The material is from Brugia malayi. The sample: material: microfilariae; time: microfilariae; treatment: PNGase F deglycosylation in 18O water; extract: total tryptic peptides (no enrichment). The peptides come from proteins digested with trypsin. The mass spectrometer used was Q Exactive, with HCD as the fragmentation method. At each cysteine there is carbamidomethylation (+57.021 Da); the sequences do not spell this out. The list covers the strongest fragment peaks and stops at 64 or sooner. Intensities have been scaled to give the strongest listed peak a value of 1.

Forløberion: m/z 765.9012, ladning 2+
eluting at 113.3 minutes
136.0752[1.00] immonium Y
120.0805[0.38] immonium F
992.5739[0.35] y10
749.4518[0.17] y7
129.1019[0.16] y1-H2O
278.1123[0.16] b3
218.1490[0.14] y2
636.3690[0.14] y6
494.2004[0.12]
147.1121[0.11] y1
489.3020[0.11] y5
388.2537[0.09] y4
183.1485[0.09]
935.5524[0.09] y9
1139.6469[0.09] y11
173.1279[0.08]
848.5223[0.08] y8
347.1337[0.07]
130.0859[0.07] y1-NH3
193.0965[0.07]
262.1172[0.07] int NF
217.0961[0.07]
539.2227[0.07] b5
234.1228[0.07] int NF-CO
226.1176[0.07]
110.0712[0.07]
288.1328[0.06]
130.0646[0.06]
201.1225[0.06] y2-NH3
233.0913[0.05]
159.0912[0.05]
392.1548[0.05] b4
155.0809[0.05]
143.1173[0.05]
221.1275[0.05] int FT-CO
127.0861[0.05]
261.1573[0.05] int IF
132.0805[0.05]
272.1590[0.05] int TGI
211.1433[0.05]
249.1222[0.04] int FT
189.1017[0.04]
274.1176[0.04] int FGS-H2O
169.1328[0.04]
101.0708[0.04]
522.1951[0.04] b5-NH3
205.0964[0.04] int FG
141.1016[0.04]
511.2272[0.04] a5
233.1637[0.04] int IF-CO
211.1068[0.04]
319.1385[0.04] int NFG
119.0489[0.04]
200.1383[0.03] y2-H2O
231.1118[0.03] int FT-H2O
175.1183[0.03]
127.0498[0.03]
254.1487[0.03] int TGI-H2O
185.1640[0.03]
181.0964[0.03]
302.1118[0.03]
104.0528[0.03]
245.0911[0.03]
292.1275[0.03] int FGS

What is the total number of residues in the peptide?
Its length is 15 residues.

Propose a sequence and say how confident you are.
GGYNFGSVIFTGIAK
Confidence in the match: very strong, 99%